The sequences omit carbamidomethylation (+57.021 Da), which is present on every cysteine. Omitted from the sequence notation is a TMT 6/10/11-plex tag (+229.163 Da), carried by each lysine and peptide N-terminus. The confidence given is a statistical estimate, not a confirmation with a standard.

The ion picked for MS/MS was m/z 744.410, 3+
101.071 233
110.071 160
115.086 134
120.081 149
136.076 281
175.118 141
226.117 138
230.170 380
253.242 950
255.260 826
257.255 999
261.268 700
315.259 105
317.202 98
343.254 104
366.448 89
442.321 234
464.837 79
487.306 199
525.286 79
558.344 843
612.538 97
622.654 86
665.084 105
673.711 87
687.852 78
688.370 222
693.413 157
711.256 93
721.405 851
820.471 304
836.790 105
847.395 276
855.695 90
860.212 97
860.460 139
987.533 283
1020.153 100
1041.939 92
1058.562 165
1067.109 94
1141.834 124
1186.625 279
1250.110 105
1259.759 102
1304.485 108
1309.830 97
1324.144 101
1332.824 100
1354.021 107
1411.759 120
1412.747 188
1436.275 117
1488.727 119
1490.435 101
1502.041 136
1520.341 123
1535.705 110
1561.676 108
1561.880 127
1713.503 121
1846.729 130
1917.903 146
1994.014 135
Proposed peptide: GSIAYVPQQAWIQNATVR
Match confidence: confident
Explained intensity: 34%
Order taken from the database: G1-I3, P7-Q8, W11-I12, Q13-V17
Fragment ions:
721.405  b5+
558.344  b4+
230.170  whole tag
820.471  b6+
987.533  y8+
136.076  Y immonium
1186.625  y10+
101.071  Q immonium
688.370  y6+
487.306  b3+
1412.747  b11-H2O+
1058.562  y9+
693.413  a5+
175.118  y1+

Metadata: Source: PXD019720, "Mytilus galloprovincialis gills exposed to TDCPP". The sample derives from Mytilus galloprovincialis. The sample: run type: fraction series; material: gills; mixed conditions: control, solvent control (acetone) and TDCPP 10 µg/L at 7 and 28 days; extract: high pH reversed-phase peptide fraction; fraction: fraction 7. Peptides were produced with trypsin as the protease. Instrument | LTQ Orbitrap Elite.